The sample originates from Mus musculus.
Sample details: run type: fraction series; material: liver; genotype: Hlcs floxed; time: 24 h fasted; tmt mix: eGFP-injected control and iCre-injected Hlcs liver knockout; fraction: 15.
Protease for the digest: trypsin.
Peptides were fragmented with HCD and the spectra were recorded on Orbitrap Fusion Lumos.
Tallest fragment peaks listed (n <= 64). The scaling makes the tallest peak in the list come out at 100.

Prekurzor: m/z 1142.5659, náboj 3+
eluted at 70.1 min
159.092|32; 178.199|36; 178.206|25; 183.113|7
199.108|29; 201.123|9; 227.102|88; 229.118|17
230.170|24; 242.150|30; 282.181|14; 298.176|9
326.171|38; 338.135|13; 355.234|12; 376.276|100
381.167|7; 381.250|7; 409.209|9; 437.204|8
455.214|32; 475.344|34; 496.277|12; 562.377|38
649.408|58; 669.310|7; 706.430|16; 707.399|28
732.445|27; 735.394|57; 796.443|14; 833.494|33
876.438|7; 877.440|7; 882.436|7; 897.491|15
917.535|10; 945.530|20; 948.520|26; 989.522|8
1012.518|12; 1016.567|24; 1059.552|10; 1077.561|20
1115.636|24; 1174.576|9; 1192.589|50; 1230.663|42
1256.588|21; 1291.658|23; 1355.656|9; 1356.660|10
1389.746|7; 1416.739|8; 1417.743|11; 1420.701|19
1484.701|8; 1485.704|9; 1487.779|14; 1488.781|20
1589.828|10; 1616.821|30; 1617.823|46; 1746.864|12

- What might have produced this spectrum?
  IQLWGHPIAVDWAEPEVEVDEDTM(ox)SSVK(tmt)
Confidence: 99%

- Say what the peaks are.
  - y_1, 376.28
- int(EP), 227.10
- y_4, 649.41
- b_6, 735.39
- y_9-CH4SO, 1192.59
- b_14 M+1, 1617.82
- b_11, 1230.66
- y_3, 562.38
- int(PEV), 326.17
- y_2, 475.34
- y_6-CH4SO, 833.49
- int(EPEV), 455.21
- imm. W, 159.09
- b_2, 242.15
- b_14, 1616.82
- int(EP-CO), 199.11
- a_6, 707.40
- y_5-CH4SO, 732.45
- y_7-CH4SO, 948.52
- b_9, 1016.57
- tag ion, 230.17
- b_10, 1115.64
- y_10-CH4SO, 1291.66
- y_9, 1256.59
- y_8-CH4SO, 1077.56
- b_8, 945.53
- b_13 M+1, 1488.78
- y_11-CH4SO, 1420.70
- int(EV), 229.12
- y_6, 897.49
- y_5, 796.44
- b_13, 1487.78
- int(PIA), 282.18
- y_7, 1012.52
- b_3, 355.23
- int(PIAVD), 496.28
- b_12 M+1, 1417.74
- a_8, 917.54
- y_10 M+1, 1356.66
- y_10, 1355.66
- y_11 M+1, 1485.70
- int(EV-CO), 201.12
- y_11, 1484.70
- b_12, 1416.74
- int(PIAV), 381.25
- int(PEVEVD), 669.31
- int(WGH), 381.17